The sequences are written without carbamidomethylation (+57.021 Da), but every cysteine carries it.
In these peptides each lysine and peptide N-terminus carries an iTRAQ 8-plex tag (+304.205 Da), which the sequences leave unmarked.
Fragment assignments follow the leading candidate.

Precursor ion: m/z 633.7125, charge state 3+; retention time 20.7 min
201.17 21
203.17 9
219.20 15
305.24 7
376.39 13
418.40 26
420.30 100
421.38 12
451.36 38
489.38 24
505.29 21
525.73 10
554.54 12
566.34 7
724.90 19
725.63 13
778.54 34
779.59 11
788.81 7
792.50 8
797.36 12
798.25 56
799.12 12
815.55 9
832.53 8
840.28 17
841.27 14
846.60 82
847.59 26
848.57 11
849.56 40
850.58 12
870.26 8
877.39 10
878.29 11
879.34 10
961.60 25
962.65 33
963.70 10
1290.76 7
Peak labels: 451.36: y1+ +K | 566.34: y2+ +D | 792.50: y4+ +PE | 849.56: y5+ +G | 376.39: b1+ +A | 505.29: b2+ +E | 525.73: b4++ +IK | 554.54: b5++ +G | 724.90: b8++ +PED | 832.53: y5-NH3+ | 850.58: y5+ iso1
Suggested sequence: AEIKGPEDK - 0.99
Formula: C63[13C]21H143N20[15N]3O25 | Theoretical neutral mass: 1898.1241 Da | Explained intensity: 23% | Observed mass: 1898.116 Da | Residues the ladder does not order: I3-K4, P6-E7

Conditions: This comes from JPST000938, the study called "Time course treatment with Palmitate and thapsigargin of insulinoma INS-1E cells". Taxon: Rattus rattus. Sample details: material: INS-1E insulinoma cells; strain: INS-1E. Peptides were generated by digestion with trypsin. Measured on LTQ Orbitrap Velos (CID). Low-resolution MS/MS; allow 0.5 m/z on fragment masses.